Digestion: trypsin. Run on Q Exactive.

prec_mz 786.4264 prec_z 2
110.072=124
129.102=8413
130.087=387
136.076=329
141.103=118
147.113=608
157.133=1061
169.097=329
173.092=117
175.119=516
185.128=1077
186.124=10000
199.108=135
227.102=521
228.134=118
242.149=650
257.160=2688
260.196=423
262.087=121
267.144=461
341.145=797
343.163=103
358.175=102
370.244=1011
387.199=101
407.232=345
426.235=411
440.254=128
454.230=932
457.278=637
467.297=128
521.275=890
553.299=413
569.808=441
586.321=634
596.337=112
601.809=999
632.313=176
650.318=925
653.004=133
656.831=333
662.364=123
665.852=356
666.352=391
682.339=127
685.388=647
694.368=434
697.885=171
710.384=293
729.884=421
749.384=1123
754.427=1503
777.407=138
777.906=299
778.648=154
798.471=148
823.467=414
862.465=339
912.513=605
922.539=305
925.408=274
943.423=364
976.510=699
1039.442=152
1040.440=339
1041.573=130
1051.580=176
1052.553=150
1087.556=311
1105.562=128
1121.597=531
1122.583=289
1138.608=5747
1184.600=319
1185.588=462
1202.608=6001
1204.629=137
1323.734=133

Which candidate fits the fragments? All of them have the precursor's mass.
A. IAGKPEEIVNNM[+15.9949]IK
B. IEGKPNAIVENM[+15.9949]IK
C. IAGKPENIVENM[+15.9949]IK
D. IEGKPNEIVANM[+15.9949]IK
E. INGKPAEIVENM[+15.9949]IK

Result: C, IAGKPENIVENM[+15.9949]IK.

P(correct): 99%
Annotation: y1-H2O 129.10, y10 1202.61, y10-CH4SO 1138.61, AGK internal 257.16, parent-CH4SO++ 754.43, y6 749.38, b2 185.13, a2 157.13, b4 370.24, y10++ 601.81, PENI internal 454.23, y5 650.32, y4 521.28, PEN internal 341.15, y8 976.51, b3 242.15, y6-CH4SO 685.39, y4-CH4SO 457.28, y5-CH4SO 586.32, y1 147.11, y8-CH4SO 912.51, y10-NH3 1185.59, y10-CH4SO++ 569.81, y12++ 694.37, y2 260.20, y13++ 729.88, b8 823.47, PENIV internal 553.30, y11++ 13C 666.35, y1-NH3 130.09, y11++ 665.85, y3 407.23, y7 862.47, b12++ 656.83, y10-H2O 1184.60, y9-H2O 1087.56, b9 922.54, parent-NH3++ 777.91, b7 710.38, y5-H2O 632.31, b10 1051.58, y13-CH4SO++ 697.89, y7-CH4SO 798.47, y12-CH4SO 1323.73, y9 1105.56, b5 467.30, PENIVE internal 682.34, y12-CH4SO++ 662.36, b6 596.34, VEN internal 343.16